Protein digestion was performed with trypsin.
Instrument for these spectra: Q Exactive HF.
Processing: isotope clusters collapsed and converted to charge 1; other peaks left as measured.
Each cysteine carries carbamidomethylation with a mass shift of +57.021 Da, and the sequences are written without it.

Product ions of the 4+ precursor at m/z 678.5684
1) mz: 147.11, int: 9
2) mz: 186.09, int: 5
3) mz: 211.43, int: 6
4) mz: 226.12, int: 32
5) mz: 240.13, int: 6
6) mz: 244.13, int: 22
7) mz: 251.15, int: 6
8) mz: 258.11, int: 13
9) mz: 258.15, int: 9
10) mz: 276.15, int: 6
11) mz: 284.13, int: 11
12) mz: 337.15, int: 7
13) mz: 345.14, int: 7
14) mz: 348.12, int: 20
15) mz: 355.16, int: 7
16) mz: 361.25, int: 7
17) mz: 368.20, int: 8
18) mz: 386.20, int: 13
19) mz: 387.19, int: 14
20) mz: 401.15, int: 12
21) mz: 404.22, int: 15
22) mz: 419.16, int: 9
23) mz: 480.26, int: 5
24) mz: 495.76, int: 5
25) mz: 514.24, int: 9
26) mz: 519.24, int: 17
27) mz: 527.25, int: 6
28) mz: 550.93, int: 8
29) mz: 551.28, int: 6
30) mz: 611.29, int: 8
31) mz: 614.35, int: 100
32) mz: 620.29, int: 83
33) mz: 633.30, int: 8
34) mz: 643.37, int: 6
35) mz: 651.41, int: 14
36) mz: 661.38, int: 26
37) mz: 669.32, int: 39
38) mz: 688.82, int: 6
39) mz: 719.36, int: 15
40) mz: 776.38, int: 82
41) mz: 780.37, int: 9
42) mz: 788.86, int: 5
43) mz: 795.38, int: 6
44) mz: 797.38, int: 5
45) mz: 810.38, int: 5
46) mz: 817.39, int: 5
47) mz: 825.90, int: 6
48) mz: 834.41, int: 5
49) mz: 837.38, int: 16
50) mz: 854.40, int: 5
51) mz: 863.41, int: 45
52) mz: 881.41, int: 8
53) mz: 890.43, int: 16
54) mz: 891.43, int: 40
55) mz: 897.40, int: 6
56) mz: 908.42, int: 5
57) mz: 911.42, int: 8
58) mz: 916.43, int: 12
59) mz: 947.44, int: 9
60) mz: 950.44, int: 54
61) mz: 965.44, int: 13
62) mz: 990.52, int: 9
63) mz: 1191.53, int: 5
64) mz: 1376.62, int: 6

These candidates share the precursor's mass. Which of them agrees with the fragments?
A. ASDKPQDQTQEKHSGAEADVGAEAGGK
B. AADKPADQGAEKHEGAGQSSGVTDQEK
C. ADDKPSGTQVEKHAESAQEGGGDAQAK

The answer is AADKPADQGAEKHEGAGQSSGVTDQEK, option B.

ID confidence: 99%
Peak labels:
m/z 147.11: y1
m/z 186.09: internal-QG
m/z 244.13: internal-DK
m/z 258.11: b3
m/z 258.15: y2-H2O
m/z 276.15: y2
m/z 284.13: internal-PAD
m/z 345.14: internal-TDQ
m/z 368.20: b4-H2O
m/z 386.20: b4
m/z 387.19: y3-NH3
m/z 404.22: y3
m/z 519.24: y4
m/z 620.29: y5
m/z 669.32: b7
m/z 719.36: y6
m/z 776.38: y7
m/z 788.86: b16++
m/z 797.38: b8
m/z 817.39: b17++
m/z 837.38: b9-NH3
m/z 854.40: b9
m/z 863.41: y8
m/z 881.41: b18++
m/z 908.42: b10-NH3
m/z 916.43: b19-NH3++
m/z 950.44: y9